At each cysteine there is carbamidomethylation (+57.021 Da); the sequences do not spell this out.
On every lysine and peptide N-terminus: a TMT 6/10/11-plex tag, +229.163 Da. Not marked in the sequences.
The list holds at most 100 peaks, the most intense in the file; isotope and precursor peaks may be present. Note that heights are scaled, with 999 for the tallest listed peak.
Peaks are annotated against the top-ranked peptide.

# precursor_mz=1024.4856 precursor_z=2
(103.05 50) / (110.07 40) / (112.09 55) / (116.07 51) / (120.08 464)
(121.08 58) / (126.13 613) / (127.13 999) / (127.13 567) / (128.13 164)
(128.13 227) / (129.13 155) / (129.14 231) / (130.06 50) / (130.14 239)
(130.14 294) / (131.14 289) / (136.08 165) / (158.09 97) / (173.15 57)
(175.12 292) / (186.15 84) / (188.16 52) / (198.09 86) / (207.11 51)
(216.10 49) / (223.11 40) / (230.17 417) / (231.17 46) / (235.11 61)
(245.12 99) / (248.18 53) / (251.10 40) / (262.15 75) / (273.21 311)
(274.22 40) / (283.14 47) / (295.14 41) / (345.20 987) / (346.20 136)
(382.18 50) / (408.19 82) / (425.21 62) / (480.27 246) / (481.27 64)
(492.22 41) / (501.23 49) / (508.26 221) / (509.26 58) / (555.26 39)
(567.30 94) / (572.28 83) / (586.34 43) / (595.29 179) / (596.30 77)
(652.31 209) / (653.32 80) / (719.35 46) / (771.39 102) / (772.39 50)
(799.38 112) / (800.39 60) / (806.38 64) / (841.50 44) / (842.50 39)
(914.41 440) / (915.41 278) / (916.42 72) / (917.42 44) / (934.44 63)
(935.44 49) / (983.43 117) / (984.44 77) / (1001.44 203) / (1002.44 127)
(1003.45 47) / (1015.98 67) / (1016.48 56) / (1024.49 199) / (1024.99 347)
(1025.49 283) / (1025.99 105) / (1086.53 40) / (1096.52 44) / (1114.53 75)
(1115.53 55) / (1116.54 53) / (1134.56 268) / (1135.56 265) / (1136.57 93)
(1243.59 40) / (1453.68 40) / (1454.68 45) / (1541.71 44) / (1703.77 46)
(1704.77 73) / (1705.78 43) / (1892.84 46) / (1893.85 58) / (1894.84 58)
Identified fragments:
y1 +R 175.12
y2 +S 262.15
y3 +Y 425.21
y4 +F 572.28
y5 +F 719.35
y6 +S 806.38
y7 +Q 934.44
y9 +SI 1134.56
y12 +GFD 1453.68
y14 +YS 1703.77
b1 +D 345.20
b2 +Y 508.26
b3 +S 595.29
b4 +G 652.31
b5 +F 799.38
b6 +D 914.41
b7 +S 1001.44
b8 +I 1114.53
y1-NH3 158.09
y2-NH3 245.12
y3-NH3 408.19
y4-NH3 555.26
b7-H2O 983.43
b8-H2O 1096.52
a2 480.27
a3 567.30
a5 771.39
a8 1086.53
p-NH3^2+ 1015.98
p^2+ 1024.49
QS-H2O internal 198.09
SF-CO internal 207.11
QS internal 216.10
YS-CO internal 223.11
SF internal 235.11
YS internal 251.10
FF internal 295.14
SFF internal 382.18
imm R-NH3 112.09
imm F 120.08
imm Y 136.08
intact tag 230.17
tag reporter 126.13
tag reporter 127.13
tag reporter 127.13
tag reporter 128.13
tag reporter 128.13
tag reporter 129.13
tag reporter 129.14
tag reporter 130.14
tag reporter 130.14
tag reporter 131.14
imm F iso1 121.08
intact tag iso1 231.17
b1 iso1 346.20
a2 iso1 481.27
b2 iso1 509.26
b3 iso1 596.30
b4 iso1 653.32
a5 iso1 772.39
b5 iso1 800.39
b6 iso1 915.41
b6 iso2 916.42
b6 iso3 917.42
y7 iso1 935.44
b7-H2O iso1 984.44
b7 iso1 1002.44
b7 iso2 1003.45
p-NH3^2+ iso1 1016.48
p^2+ iso1 1024.99
p^2+ iso2 1025.49
p^2+ iso3 1025.99
b8 iso1 1115.53
y9 iso1 1135.56
y9 iso2 1136.57
y12 iso1 1454.68
y14 iso1 1704.77
y14 iso2 1705.78
Best candidate: DYSGFDSIQSFFYSR [0.99]
Theoretical neutral mass: 2046.9526 Da | Error: +2.0 ppm | Matched intensity: 90% | Measured neutral mass: 2046.957 Da | Order not shown by the fragments: none

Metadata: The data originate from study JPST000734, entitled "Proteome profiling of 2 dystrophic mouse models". Organism of origin: Mus musculus. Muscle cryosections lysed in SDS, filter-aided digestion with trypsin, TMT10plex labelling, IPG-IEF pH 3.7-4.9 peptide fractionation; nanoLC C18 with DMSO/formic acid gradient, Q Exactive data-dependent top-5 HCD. Experimental condition: strain: C57BL/6 background; material: tibialis anterior muscle; health: mixed: healthy and Duchenne muscular dystrophy models; multiplexed genotypes: wild type, mdx, mdx52 (3 mice each); fraction: IEF fraction 18. Proteins were subjected to digestion with trypsin. Instrument: Q Exactive; fragmentation: HCD.